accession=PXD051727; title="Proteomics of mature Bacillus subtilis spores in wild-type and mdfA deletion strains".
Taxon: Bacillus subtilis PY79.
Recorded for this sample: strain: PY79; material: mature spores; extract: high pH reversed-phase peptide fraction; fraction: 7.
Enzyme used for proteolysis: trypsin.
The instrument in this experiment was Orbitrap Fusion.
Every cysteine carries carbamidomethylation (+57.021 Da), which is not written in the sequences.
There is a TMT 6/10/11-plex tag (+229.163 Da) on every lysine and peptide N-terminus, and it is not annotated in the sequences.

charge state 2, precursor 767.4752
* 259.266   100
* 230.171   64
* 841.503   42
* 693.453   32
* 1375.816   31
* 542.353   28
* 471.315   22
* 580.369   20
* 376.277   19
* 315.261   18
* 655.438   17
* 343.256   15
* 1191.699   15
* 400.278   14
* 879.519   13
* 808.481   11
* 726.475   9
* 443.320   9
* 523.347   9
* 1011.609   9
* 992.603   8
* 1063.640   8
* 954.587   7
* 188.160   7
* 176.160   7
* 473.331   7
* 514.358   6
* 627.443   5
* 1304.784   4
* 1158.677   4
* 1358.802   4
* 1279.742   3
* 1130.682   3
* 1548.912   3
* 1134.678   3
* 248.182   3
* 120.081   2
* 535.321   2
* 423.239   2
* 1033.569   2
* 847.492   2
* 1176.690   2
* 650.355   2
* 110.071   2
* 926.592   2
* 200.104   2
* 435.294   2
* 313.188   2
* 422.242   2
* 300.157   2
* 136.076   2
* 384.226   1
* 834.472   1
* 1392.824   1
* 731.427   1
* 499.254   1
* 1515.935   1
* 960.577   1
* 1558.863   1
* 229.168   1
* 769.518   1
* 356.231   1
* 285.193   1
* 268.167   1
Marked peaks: 376.28 = y1 +K, 523.35 = y2 +F, 580.37 = y3 +G, 693.45 = y4 +L, 808.48 = y5 +D, 879.52 = y6 +A, 992.60 = y7 +L, 1063.64 = y8 +A, 1134.68 = y9 +A, 1191.70 = y10 +G, 343.26 = b1 +I, 400.28 = b2 +G, 471.32 = b3 +A, 542.35 = b4 +A, 655.44 = b5 +L, 726.48 = b6 +A, 841.50 = b7 +D, 954.59 = b8 +L, 1011.61 = b9 +G, 1158.68 = b10 +F, 315.26 = a1, 443.32 = a3, 514.36 = a4, 627.44 = a5, 926.59 = a8, 1130.68 = a10, 200.10 = int GAA, 300.16 = int LAD, 313.19 = int GAAL, 120.08 = Imm-F, 230.17 = intact tag
Shortlist: {"IGAALADLGFK": "almost certain, 99%"}
Modified residues: only the fixed ones | Calculated monoisotopic mass: 1532.9332 Da | Precursor error: +1.7 ppm | Share of listed intensity explained: 67% | Bonds covered: 10 of 10 | Protein match: Uncharacterized acyl--CoA ligase YtcI (ytcI, C0SPB0) | Protein positions: 55-65 | Taxon: Bacillus subtilis | Neutral mass: 1532.936 Da | Order not fixed by the main ion series: none